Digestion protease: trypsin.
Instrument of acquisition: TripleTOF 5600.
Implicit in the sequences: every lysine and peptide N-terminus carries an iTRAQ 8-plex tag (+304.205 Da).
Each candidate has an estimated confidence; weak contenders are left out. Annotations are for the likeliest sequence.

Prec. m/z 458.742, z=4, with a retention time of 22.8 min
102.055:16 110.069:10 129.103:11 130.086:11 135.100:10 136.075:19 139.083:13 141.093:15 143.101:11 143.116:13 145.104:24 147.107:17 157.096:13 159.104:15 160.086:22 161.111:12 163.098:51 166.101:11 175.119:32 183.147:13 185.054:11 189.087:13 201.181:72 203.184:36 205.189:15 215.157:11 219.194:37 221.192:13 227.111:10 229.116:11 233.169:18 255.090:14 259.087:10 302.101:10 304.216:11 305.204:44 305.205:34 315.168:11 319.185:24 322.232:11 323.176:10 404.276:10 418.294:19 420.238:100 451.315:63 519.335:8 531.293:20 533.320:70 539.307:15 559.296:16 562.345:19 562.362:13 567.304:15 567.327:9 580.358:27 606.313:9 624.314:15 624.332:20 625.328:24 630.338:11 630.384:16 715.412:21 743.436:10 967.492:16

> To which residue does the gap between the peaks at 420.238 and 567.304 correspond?
Observed difference: 147.066. Matching residue: phenylalanine (F). Residue mass: 147.068.

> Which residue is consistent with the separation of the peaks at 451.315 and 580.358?
The gap amounts to 129.043; the matching residue is glutamate (E) at residue mass 129.043.

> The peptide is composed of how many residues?
Length: 11 residues.

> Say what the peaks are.
102.055 immonium E | 420.238 b1 | 451.315 y1 | 539.307 a2 | 562.345 y2-H2O | 567.304 b2 | 580.358 y2 | 606.313 b3-H2O | 624.332 b3

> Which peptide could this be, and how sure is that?
DFGLDDEGVEK (99%)

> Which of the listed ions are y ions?
y1 and y2.